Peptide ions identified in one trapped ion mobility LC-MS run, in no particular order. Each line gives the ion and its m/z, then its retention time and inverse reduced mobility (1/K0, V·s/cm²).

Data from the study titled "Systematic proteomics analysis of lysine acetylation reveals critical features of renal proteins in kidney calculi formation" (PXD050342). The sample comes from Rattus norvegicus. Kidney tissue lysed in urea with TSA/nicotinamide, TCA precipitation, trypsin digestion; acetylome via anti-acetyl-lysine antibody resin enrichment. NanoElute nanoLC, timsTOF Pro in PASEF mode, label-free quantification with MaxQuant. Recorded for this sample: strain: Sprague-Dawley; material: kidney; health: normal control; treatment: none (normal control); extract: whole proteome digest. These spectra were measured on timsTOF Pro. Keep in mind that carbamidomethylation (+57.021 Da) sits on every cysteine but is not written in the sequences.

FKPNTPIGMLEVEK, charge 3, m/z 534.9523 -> 1/K0 0.811, RT 52.6 min
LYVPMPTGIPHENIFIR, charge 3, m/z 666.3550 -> 1/K0 0.870, RT 77.7 min
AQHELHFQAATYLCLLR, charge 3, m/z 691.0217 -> 1/K0 0.966, RT 65.6 min
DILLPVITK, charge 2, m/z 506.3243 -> 1/K0 0.850, RT 70.4 min
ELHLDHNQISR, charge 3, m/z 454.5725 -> 1/K0 0.770, RT 15.6 min
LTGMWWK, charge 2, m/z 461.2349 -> 1/K0 0.787, RT 53.6 min
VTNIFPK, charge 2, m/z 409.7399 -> 1/K0 0.783, RT 30.2 min
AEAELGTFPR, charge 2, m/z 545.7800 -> 1/K0 0.900, RT 34.9 min
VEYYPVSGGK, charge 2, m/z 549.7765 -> 1/K0 0.890, RT 23.4 min
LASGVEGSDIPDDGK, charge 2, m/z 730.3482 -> 1/K0 0.996, RT 23.5 min
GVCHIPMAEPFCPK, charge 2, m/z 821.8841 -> 1/K0 1.077, RT 45.3 min
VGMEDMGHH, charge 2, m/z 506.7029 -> 1/K0 0.857, RT 11.8 min
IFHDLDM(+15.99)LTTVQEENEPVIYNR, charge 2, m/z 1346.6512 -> 1/K0 1.361, RT 62.2 min
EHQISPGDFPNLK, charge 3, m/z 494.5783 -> 1/K0 0.777, RT 39.8 min
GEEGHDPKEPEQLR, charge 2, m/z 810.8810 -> 1/K0 1.015, RT 8.5 min
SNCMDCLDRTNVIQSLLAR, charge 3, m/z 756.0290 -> 1/K0 0.929, RT 73.7 min
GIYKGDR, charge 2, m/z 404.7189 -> 1/K0 0.806, RT 6.5 min
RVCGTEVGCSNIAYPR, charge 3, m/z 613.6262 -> 1/K0 0.888, RT 25.4 min
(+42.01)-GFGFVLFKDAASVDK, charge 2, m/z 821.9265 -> 1/K0 1.073, RT 75.5 min
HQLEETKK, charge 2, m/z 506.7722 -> 1/K0 0.833, RT 4.5 min
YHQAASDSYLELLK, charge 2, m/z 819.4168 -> 1/K0 1.119, RT 52.2 min
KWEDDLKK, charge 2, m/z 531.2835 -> 1/K0 0.890, RT 11.1 min
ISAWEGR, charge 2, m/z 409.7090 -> 1/K0 0.784, RT 24.1 min
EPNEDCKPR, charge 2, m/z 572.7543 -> 1/K0 0.920, RT 6.4 min
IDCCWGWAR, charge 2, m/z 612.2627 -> 1/K0 0.918, RT 47.3 min
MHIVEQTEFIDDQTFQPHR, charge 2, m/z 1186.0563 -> 1/K0 1.295, RT 49.3 min
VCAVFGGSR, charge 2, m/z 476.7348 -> 1/K0 0.833, RT 21.7 min
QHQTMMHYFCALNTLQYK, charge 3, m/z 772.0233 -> 1/K0 1.014, RT 56.7 min
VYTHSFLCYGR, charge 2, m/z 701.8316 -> 1/K0 1.038, RT 35.1 min
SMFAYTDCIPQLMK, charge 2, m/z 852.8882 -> 1/K0 1.110, RT 76.5 min
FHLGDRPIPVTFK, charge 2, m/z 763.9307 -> 1/K0 1.076, RT 49.7 min
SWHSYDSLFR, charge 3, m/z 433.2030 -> 1/K0 0.789, RT 46.0 min
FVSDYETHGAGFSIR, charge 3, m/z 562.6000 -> 1/K0 0.837, RT 41.6 min
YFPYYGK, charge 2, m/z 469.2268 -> 1/K0 0.869, RT 35.1 min
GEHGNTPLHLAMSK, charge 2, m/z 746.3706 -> 1/K0 1.026, RT 20.4 min
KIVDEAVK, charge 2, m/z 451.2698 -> 1/K0 0.834, RT 8.9 min
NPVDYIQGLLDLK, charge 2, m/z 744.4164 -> 1/K0 1.038, RT 81.6 min
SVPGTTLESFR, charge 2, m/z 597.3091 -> 1/K0 0.949, RT 41.2 min
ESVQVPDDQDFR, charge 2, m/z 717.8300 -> 1/K0 1.002, RT 34.3 min
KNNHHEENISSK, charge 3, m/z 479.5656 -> 1/K0 0.779, RT 4.1 min
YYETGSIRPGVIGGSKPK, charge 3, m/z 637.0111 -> 1/K0 0.960, RT 25.1 min
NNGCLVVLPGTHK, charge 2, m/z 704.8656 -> 1/K0 1.032, RT 37.7 min
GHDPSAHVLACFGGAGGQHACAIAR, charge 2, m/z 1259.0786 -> 1/K0 1.332, RT 33.2 min
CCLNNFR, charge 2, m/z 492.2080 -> 1/K0 0.862, RT 19.0 min
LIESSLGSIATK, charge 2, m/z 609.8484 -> 1/K0 0.944, RT 41.6 min
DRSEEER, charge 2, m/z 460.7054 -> 1/K0 0.808, RT 3.9 min
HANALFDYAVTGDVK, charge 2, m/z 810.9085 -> 1/K0 1.084, RT 49.9 min
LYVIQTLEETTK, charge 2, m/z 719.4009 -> 1/K0 0.998, RT 62.3 min
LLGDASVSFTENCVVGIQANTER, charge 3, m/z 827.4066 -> 1/K0 1.055, RT 68.8 min
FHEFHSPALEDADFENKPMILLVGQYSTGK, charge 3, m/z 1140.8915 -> 1/K0 1.178, RT 73.3 min
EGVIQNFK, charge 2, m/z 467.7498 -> 1/K0 0.838, RT 26.0 min